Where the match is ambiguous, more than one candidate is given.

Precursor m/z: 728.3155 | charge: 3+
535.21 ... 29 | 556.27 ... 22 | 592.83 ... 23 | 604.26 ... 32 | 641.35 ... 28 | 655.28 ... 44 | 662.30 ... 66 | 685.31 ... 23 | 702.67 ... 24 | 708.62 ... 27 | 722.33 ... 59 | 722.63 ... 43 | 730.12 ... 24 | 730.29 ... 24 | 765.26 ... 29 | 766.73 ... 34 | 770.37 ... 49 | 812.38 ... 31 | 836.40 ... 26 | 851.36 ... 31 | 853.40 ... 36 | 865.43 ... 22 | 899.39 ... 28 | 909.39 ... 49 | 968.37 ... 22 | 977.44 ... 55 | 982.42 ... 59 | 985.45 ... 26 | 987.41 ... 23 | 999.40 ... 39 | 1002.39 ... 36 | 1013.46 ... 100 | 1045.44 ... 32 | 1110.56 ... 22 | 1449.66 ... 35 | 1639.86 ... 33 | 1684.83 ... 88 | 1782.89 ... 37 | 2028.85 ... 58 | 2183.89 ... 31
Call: GYFNEELSEILSDPSDDTK + an aluminium ion in place of three protons (+23.958 Da) (site open)
Match confidence: 40%
Labelled peaks:
662.30 y6
977.44 y9
722.33 y13²⁺
851.36 y15²⁺
899.39 y16-H2O²⁺
722.63 prec-NH3³⁺

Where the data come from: Source species: Homo sapiens. Proteins were subjected to digestion with trypsin. Instrument used: timsTOF Pro 2.